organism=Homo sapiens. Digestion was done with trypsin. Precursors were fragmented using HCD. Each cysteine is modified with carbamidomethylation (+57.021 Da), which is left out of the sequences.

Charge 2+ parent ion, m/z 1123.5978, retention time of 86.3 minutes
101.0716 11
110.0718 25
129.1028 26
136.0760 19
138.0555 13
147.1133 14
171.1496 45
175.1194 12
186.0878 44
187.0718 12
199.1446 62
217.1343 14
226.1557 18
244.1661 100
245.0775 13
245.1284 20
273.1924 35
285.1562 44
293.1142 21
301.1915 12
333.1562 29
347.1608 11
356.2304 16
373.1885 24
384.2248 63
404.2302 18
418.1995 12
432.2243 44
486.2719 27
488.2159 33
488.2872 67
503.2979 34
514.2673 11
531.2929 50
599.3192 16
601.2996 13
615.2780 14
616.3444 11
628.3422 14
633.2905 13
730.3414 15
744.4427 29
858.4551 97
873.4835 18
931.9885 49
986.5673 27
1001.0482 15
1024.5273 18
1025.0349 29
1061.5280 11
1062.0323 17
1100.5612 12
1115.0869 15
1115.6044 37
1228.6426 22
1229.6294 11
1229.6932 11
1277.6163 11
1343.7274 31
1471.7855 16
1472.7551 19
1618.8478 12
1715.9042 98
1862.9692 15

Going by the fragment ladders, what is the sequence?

The precursor ion (m/z 1123.5978, charge 2+) has a neutral mass of 2245.181 Da.

y ladder, read from the C-terminal end, beginning with water plus a proton (19.018):
y1 147.1133: +128.0955 = K
y2 244.1661: +97.0528 = P
y4 488.2872: +244.1211 = a gap consistent with F + P, or L/I + M
y5 616.3444: +128.0572 = Q
y6 744.4427: +128.0983 = K
y7 873.4835: +129.0408 = E
y8 986.5673: +113.0838 = L/I
y9 1115.6044: +129.0371 = E
y11 1343.7274: +228.1230 = a gap consistent with D + L/I, or E + V
y12 1471.7855: +128.0581 = Q
y13 1618.8478: +147.0623 = F
y14 1715.9042: +97.0564 = P
y15 1862.9692: +147.0650 = F
The last y ion falls 383.22 short of MH+, which corresponds to residues left unassigned

The b series goes from the N-terminus, and its starting value is a proton (1.007):
b2 199.1446: +198.1373 = a gap consistent with V + V
b4 384.2248: +185.0802 = a gap consistent with A + N, or G + Q
b5 531.2929: +147.0681 = F
b6 628.3422: +97.0493 = P

The steps fix <gap 198.1373><gap 185.0802>FPFQ<gap 228.1230>ELEKQ<gap 244.1211>PK, where a mass stands for residues that they leave open. I and L are not distinguished.

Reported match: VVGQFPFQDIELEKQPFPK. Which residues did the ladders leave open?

Gap 198.1373 -> VV (198.137)
Gap 185.0802 -> GQ (185.080)
Gap 228.1230 -> DI (228.111)
Gap 244.1211 -> PF (244.121)
Peptide mass: 2245.178 Da (calculated).

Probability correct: 0.99
Peak assignments:
mz,ion
101.0716,immonium Q
129.1028,y1-H2O
147.1133,y1
171.1496,a2
186.0878,int GQ
199.1446,b2
217.1343,int FP-CO
226.1557,y2-H2O
244.1661,y2
245.1284,int FP
285.1562,int VGQ
333.1562,int GQF
356.2304,a4
373.1885,int QFP
384.2248,b4
432.2243,int VGQF
488.2159,int PFQD
488.2872,y4
503.2979,a5
514.2673,b5-NH3
531.2929,b5
599.3192,y5-NH3
601.2996,int PFQDI
616.3444,y5
628.3422,b6
730.3414,int PFQDIE
744.4427,y6
858.4551,y14^2
873.4835,y7
931.9885,y15^2
986.5673,y8
1024.5273,y17^2
1025.0349,y17^2 isotope
1115.0869,prec-NH3^2
1115.6044,y9
1343.7274,y11
1471.7855,y12
1618.8478,y13
1715.9042,y14
1862.9692,y15